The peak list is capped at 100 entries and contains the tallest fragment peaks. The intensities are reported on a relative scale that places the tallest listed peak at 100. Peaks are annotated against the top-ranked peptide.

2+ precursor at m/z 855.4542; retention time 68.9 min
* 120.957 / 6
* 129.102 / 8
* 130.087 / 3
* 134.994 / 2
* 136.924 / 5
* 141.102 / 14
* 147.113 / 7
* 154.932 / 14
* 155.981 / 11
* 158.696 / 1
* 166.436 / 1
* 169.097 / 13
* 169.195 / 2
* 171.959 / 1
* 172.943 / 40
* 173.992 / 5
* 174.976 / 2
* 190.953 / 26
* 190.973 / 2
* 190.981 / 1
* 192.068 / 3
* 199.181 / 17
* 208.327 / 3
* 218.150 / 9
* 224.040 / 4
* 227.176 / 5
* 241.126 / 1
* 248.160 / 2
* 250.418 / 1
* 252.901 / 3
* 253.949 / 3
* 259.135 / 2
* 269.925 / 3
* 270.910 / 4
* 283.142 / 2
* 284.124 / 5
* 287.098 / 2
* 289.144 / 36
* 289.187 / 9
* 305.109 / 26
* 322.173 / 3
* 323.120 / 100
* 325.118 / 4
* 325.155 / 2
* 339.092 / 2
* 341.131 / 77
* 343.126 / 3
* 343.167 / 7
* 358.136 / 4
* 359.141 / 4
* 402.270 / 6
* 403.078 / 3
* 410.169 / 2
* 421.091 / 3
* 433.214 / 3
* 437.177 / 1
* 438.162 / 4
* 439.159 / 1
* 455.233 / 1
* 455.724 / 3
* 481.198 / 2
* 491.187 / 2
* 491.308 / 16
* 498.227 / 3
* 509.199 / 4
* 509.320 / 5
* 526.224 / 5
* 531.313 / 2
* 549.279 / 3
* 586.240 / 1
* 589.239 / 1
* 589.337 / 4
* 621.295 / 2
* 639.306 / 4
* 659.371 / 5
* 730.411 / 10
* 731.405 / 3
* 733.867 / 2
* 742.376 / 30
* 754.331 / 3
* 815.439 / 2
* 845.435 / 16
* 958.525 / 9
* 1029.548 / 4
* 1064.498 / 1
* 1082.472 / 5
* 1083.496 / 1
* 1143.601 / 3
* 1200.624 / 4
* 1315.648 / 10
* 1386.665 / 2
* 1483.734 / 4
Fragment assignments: y1 +K at 147.113, y2 +A at 218.150, y3 +A at 289.187, y4 +I at 402.270, y5 +E at 531.313, y7 +GA at 659.371, y8 +A at 730.411, y9 +D at 845.435, y10 +I at 958.525, y11 +A at 1029.548, y12 +N at 1143.601, y13 +G at 1200.624, y14 +N(deam) at 1315.648, y16 +PA at 1483.734, y16²⁺ at 742.376, b2 +LI at 227.176, y1-H2O at 129.102, y1-NH3 at 130.087, y16-NH3²⁺ at 733.867, a2 at 199.181, int PAN(deam) at 284.124, int N(deam)GN at 287.098, int AN(deam)GN at 358.136, int PAN(deam)GNA at 526.224
ID: LIPAN(deam)GNAIDAGAEIAAK, 90%
Modified residues: deamidation on N5
Elemental formula: C74H124N20O26
Calculated monoisotopic mass: 1708.8996 Da
Mass error: -3.3 ppm
Share of listed intensity explained: 25%
Cleavages seen: 14 of 17
Protein match: Pyruvate/ketoisovalerate oxidoreductase (DFE_2668, A0A2Z6B1M8)
Protein's organism: Desulfovibrio ferrophilus
Measured neutral mass: 1708.894 Da

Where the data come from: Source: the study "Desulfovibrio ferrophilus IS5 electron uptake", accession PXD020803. The sample analysed here came from Desulfovibrio ferrophilus. Digestion was done with trypsin. MS/MS acquired on Q Exactive HF.